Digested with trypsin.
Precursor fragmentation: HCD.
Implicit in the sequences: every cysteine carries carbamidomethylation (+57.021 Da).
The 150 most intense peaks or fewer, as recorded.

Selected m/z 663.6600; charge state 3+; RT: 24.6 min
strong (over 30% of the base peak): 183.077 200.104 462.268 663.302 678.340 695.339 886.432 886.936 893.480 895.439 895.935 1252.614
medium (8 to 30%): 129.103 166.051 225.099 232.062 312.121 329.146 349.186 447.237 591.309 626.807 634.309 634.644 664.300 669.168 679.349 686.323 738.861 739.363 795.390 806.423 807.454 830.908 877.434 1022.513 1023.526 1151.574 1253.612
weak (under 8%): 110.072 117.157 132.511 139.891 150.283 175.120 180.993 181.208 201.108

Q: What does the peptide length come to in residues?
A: Residues: 18.

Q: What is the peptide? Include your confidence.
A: AQEALSHTEQ(deam)SKSELSSR
Conf.: very high, 99%

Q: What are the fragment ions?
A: Imm-H at 110.072, y1 at 175.120, b2-NH3 at 183.077, b2 at 200.104, b2 13C at 201.108, int SH at 225.099, b3-NH3 at 312.121, b3 at 329.146, y3 at 349.186, y8^2 at 447.237, y4 at 462.268, y5 at 591.309, y11^2 at 626.807, y6 at 678.340, y6 13C at 679.349, y12-H2O^2 at 686.323, y12^2 at 695.339, y13^2 at 738.861, y13^2 13C at 739.363, y14^2 at 795.390, y7 at 806.423, y15^2 at 830.908, y16-H2O^2 at 886.432, y16-H2O^2 13C at 886.936, y8 at 893.480, y16^2 at 895.439, y16^2 13C at 895.935, y9 at 1022.513, y10 at 1151.574, y11 at 1252.614, y11 13C at 1253.612

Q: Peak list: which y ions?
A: y1, y3, y4, y5, y6, y7, y8, y9, y10, y11, y12, y13, y14, y15 and y16.

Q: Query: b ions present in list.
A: b2 and b3.

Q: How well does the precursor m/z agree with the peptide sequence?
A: A theoretical m/z of 663.6555 puts the error at +6.8 ppm.